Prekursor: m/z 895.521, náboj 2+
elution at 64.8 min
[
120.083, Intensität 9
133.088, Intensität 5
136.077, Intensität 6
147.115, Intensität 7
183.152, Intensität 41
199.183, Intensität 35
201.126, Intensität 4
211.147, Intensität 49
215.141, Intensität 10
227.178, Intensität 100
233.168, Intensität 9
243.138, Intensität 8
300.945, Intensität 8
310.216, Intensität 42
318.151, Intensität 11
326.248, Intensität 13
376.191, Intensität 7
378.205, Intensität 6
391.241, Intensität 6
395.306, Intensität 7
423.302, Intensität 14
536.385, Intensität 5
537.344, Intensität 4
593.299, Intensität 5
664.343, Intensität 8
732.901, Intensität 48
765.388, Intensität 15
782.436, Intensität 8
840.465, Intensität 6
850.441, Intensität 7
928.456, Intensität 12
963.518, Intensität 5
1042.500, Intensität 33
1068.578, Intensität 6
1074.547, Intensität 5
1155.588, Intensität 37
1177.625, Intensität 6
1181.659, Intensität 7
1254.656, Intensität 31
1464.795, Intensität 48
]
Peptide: LLVPIVINYTASDMLK
Match probability: 99%
Chemical formula: C83H140N18O23S
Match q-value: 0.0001
Neutral mass: 1789.027 Da
Residues whose order the peaks leave open: S12-D13, M14-L15
Identified fragments:
[
120.083, Intensität 9 (unassigned)
133.088, Intensität 5 (unassigned)
136.077, Intensität 6 (imm Y)
147.115, Intensität 7 (y1)
183.152, Intensität 41 (internal-PI-CO)
199.183, Intensität 35 (a2)
201.126, Intensität 4 (unassigned)
211.147, Intensität 49 (internal-PI)
215.141, Intensität 10 (unassigned)
227.178, Intensität 100 (b2)
233.168, Intensität 9 (unassigned)
243.138, Intensität 8 (unassigned)
300.945, Intensität 8 (unassigned)
310.216, Intensität 42 (internal-LVP)
318.151, Intensität 11 (unassigned)
326.248, Intensität 13 (b3)
376.191, Intensität 7 (unassigned)
378.205, Intensität 6 (unassigned)
391.241, Intensität 6 (y3)
395.306, Intensität 7 (a4)
423.302, Intensität 14 (b4)
536.385, Intensität 5 (b5)
537.344, Intensität 4 (internal-PIVIN)
593.299, Intensität 5 (y5)
664.343, Intensität 8 (y6)
732.901, Intensität 48 (y13 2+)
765.388, Intensität 15 (y7)
782.436, Intensität 8 (y14 2+)
840.465, Intensität 6 (unassigned)
850.441, Intensität 7 (unassigned)
928.456, Intensität 12 (y8)
963.518, Intensität 5 (unassigned)
1042.500, Intensität 33 (y9)
1068.578, Intensität 6 (unassigned)
1074.547, Intensität 5 (unassigned)
1155.588, Intensität 37 (y10)
1177.625, Intensität 6 (unassigned)
1181.659, Intensität 7 (unassigned)
1254.656, Intensität 31 (y11)
1464.795, Intensität 48 (y13)
]

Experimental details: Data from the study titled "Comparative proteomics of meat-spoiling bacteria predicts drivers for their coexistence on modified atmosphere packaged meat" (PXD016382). The sample: material: bacterial cells; medium: meat simulation medium; time: exponential growth phase. Cleaved with trypsin. Instrument used: Q Exactive HF-X. Fragmentation used: HCD.